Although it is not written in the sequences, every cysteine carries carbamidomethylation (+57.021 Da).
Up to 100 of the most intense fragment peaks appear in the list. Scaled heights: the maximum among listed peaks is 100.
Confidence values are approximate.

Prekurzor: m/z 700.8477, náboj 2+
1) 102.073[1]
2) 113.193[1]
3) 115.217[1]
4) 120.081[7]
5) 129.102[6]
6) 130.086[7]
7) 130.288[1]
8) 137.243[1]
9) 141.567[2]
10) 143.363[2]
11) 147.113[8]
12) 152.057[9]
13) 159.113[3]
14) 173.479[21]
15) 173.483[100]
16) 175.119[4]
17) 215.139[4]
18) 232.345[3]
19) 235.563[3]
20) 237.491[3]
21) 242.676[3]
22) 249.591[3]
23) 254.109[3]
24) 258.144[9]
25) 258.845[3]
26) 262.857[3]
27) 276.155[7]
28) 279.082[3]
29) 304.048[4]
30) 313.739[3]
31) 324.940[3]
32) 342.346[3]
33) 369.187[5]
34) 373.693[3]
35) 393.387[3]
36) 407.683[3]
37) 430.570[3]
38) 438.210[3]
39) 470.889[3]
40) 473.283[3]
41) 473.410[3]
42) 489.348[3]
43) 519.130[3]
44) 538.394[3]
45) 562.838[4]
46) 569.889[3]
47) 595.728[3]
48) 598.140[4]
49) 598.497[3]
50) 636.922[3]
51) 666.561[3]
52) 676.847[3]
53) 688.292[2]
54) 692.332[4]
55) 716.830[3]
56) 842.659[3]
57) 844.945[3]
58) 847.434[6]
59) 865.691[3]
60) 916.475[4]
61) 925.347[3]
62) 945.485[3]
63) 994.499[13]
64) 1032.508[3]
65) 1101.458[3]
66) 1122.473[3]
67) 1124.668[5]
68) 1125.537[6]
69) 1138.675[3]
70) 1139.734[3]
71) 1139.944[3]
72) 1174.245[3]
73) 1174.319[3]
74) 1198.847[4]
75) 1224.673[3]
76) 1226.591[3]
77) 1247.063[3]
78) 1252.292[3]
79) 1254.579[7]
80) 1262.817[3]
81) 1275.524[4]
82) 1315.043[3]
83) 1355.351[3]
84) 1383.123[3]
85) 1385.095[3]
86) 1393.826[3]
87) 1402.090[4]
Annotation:
  120.081 immonium F
  129.102 y1-H2O
  130.086 y1-NH3
  147.113 y1
  258.144 y2-H2O
  276.155 y2
  369.187 b3
  373.693 b6++
  692.332 parent-NH3++
  847.434 b7
  994.499 b8
  1032.508 y8
  1125.537 b9
  1226.591 a10
  1254.579 b10
Peptide: RPDYITTFMEK (confidence 0.99)
Calculated mass: 1399.6806 Da
Share of listed intensity explained: 22%
Cleavages seen: 6 of 10
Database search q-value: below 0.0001
Observed mass: 1399.681 Da
Residues whose order the peaks leave open: R1-D3, Y4-T6

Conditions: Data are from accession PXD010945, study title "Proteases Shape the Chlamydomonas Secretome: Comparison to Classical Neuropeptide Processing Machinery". The sample originates from Chlamydomonas reinhardtii. The sample: material: soluble secretome of mating gametes; extract: SDS-PAGE gel slice, tryptic digest. Protein cleavage by trypsin. Mass spectrometer: Orbitrap Fusion. Fragmentation method: HCD.